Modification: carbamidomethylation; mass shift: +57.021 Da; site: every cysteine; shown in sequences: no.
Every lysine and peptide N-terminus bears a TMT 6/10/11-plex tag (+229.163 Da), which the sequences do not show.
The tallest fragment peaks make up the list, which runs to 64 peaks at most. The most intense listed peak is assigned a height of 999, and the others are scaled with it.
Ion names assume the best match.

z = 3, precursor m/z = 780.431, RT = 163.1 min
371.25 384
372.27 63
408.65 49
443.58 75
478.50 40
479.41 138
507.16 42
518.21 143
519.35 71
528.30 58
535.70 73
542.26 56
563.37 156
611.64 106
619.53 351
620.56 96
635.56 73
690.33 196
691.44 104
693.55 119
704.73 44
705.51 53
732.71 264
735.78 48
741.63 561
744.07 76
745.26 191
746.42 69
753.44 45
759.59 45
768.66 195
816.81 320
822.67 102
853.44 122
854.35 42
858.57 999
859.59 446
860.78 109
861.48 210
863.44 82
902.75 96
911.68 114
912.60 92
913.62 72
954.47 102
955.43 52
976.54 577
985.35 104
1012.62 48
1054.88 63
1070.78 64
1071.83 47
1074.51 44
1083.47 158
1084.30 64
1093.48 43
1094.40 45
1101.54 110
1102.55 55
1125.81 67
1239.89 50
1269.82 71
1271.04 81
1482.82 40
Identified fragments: 371.25 is y3, 372.27 is y3 iso1, 518.21 is y4, 542.26 is y9-H2O^2, 563.37 is b9^2, 619.53 is y5, 620.56 is y5 iso1, 690.33 is y6, 691.44 is y6 iso1, 693.55 is b11^2, 741.63 is y13^2, 744.07 is b12^2, 816.81 is b13-H2O^2, 853.44 is y7, 854.35 is y7 iso1, 858.57 is b6, 859.59 is b6 iso1, 861.48 is b14^2, 863.44 is y15^2, 902.75 is b15-H2O^2, 911.68 is b15^2, 954.47 is y8, 955.43 is y8 iso1, 985.35 is b16^2, 1012.62 is b8, 1083.47 is y9-H2O or b18^2, 1101.54 is y9, 1102.55 is y9 iso1, 1125.81 is b9
Proposed sequence: LASLMIPGLLM[Oxidation]TYATM[Oxidation]PVR
Estimated confidence: 99%
Modifications: oxidation on M11 and oxidation on M16; Explained intensity: 63%; Backbone bonds with an ion: 11 of 18; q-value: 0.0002; Order taken from the database: L1-L4, M5-I6, P7-G8, P17-R19

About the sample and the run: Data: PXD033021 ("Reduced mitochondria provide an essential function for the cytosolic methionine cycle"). The biological source of the sample is Paratrimastix pyriformis. Conditions of this sample: material: cells; tmt channels: differential centrifugation subcellular fractions (LOPIT). Protease for the digest: trypsin. Acquired on Orbitrap Fusion with CID. Low-resolution MS/MS; allow 0.5 m/z on fragment masses.